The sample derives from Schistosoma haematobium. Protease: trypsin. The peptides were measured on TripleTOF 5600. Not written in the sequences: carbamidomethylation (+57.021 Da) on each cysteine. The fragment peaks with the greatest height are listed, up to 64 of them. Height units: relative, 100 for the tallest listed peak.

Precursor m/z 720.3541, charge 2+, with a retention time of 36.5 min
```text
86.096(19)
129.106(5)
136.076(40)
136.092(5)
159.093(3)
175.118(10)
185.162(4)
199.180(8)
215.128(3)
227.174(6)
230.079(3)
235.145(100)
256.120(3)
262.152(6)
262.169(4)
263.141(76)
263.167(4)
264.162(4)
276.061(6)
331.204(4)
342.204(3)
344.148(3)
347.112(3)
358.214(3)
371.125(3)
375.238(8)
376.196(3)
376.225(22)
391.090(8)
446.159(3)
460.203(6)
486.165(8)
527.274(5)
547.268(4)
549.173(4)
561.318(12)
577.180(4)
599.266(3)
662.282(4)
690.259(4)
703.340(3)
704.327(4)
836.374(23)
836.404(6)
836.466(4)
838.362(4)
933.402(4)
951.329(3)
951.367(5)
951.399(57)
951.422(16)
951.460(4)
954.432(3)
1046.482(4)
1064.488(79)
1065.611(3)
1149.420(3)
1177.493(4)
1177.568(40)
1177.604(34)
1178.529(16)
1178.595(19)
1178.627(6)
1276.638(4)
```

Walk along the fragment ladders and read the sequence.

Precursor m/z 720.3541, charge 2+, neutral mass 1438.694 Da.

Stepping through the y ions from the C-terminus, beginning from water plus a proton (19.018):
y1 175.118: +156.100 = R
y2 262.152: +87.034 = S
y3 375.238: +113.086 = L/I
y4 561.318: +186.080 = W
y6 836.374: +275.056 = perhaps C(+57.02) + D (order unknown)
y7 951.399: +115.025 = D
y8 1064.488: +113.089 = L/I
y9 1177.568: +113.080 = L/I
y10 1276.638: +99.070 = V
Spacing between the final y ion and MH+: 163.06 = Y

Beginning at a proton (1.007), read the b ions from the N-terminus:
b2 263.141: +262.134 = perhaps V + Y (order unknown)
b3 376.225: +113.084 = L/I

Putting the steps together: YVLLD{275.056}WLSR. This is not a full sequence. L = Leu or Ile.

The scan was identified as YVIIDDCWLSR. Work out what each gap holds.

DC(cam) weighs 275.058, for the gap of 275.056.
The whole peptide comes to 1438.691 Da, against 1438.694 measured.

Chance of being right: 99%
Fragment matches:
235.145	a2
1064.488	y8
263.141	b2
951.399	y7
136.076	immonium Y
1177.568	y9
836.374	y6
376.225	b3
86.096	immonium L/I
561.318	y4
175.118	y1
199.180	II-CO internal
391.090	DDC internal
375.238	y3
227.174	II internal
262.152	y2
460.203	CWL internal
704.327	y5-NH3
1046.482	y8-H2O
933.402	y7-H2O
1276.638	y10
344.148	IDD internal
703.340	y5-H2O
159.093	immonium W
342.204	IID internal
358.214	b3-H2O